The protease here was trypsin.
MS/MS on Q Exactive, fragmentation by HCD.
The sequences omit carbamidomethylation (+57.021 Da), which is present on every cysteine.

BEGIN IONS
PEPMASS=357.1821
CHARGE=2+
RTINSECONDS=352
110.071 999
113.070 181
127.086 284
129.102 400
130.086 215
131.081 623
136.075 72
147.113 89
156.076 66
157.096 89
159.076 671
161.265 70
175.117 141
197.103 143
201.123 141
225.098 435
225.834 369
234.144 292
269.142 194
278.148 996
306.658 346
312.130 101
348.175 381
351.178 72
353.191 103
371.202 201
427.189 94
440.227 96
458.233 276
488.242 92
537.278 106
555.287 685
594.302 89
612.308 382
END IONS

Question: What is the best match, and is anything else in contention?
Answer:
- TGPSHSK, 99%

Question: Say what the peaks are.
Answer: 147.113 y1 +K, 234.144 y2 +S, 371.202 y3 +H, 458.233 y4 +S, 555.287 y5 +P, 278.148 y5++, 612.308 y6 +G, 306.658 y6++, 159.076 b2 +TG, 129.102 y1-H2O, 130.086 y1-NH3, 353.191 y3-H2O, 440.227 y4-H2O, 537.278 y5-H2O, 269.142 y5-H2O++, 594.302 y6-H2O, 131.081 a2, 348.175 precursor-H2O++, 197.103 internal SH-CO, 225.098 internal SH, 312.130 internal SHS, 110.071 imm(H)

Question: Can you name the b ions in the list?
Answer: b2.

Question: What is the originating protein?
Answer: Protein polybromo-1 (PBRM1, Q86U86), residues 311 to 317.

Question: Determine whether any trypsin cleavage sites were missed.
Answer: No missed sites.